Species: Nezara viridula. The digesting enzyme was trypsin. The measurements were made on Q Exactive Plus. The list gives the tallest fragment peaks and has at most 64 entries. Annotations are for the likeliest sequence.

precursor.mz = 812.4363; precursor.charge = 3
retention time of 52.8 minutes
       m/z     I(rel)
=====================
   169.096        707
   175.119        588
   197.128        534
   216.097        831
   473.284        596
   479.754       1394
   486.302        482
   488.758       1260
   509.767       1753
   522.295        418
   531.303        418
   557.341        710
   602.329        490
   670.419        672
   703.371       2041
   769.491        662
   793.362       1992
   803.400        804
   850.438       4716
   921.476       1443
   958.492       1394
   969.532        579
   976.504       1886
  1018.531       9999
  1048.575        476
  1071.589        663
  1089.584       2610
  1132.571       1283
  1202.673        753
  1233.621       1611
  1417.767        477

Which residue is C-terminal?
Arginine, symbol R.

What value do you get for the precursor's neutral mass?
2434.287 Da, where the mass equals 3 times (m/z − 1.00728).

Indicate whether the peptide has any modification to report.
The answer is no.

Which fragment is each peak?
m/z 175.119: y1 +R
m/z 473.284: y4 +NIA
m/z 602.329: y5 +E
m/z 703.371: y6 +T
m/z 850.438: y7 +F
m/z 921.476: y8 +A
m/z 1018.531: y9 +P
m/z 509.767: y9++
m/z 1132.571: y10 +N
m/z 1233.621: y11 +T
m/z 976.504: b9
m/z 488.758: b9++
m/z 1089.584: b10 +I
m/z 1202.673: b11 +L
m/z 1417.767: b13 +TN
m/z 958.492: b9-H2O
m/z 479.754: b9-H2O++
m/z 1071.589: b10-H2O
m/z 169.096: internal-PA
m/z 216.097: internal-TN

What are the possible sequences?
KAVFESLNSILTNPAFTENIAR
Reliability: 0.99